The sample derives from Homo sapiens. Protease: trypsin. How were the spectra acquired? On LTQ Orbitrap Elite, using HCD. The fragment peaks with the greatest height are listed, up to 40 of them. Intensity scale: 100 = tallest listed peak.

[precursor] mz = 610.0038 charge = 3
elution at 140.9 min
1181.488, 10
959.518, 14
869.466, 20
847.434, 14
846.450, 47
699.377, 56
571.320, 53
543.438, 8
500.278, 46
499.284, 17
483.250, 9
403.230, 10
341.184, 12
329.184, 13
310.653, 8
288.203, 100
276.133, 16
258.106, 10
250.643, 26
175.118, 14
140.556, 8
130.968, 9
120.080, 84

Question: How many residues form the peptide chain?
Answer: It contains 16 residues.

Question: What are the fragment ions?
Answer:
175.118 y1 +R
288.203 y2 +L
403.230 y3 +D
500.278 y4 +P
250.643 y4²⁺
571.320 y5 +A
699.377 y6 +Q
846.450 y7 +F
959.518 y8 +L
329.184 b3 +LSQ
499.284 b5 +LG
869.466 b8 +LQE
483.250 y4-NH3
341.184 y6-H2O²⁺
258.106 int. QE
276.133 int. FQ
120.080 immonium F

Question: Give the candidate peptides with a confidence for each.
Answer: LSQLGLQELFQAPDLR [almost certain]